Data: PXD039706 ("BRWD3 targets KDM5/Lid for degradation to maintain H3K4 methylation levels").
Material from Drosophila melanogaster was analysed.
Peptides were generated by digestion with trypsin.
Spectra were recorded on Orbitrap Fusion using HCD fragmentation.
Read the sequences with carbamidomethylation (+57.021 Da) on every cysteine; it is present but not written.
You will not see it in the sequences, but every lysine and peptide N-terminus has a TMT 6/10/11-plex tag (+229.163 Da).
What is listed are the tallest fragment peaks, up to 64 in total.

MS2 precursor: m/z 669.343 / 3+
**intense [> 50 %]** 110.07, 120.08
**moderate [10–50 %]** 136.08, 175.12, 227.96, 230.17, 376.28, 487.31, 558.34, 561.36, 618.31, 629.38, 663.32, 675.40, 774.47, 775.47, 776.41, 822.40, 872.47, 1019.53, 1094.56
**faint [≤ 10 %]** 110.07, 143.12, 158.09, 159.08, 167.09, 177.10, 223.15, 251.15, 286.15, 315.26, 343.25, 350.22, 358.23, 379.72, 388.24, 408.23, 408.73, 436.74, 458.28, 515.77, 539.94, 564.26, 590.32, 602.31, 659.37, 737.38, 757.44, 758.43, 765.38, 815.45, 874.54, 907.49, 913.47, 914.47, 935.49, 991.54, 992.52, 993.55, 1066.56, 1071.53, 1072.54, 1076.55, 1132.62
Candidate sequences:
1) IDCFGIGTHLVTCQR (0.99)
Modifications: only the fixed ones
Formula: C83[13C]4H141N24[15N]O25S2
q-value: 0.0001
Species: Drosophila melanogaster
Stretches of unproven order: G7-T8, T12-Q14
Fragment annotation: 110.07: imm. H; 120.08: imm. F; 158.09: y1-NH3; 159.08: int(GT); 175.12: y1; 223.15: int(HL-CO); 230.17: cleaved tag; 251.15: int(HL); 286.15: y2-NH3; 315.26: a1; 343.25: b1; 350.22: int(HLV); 458.28: b2; 564.26: y4; 590.32: a3; 618.31: b3; 663.32: y5; 737.38: a4; 765.38: b4; 776.41: y6; 822.40: b5; 907.49: a6; 913.47: y7; 935.49: b6; 1071.53: y9; 1072.54: y9 iso1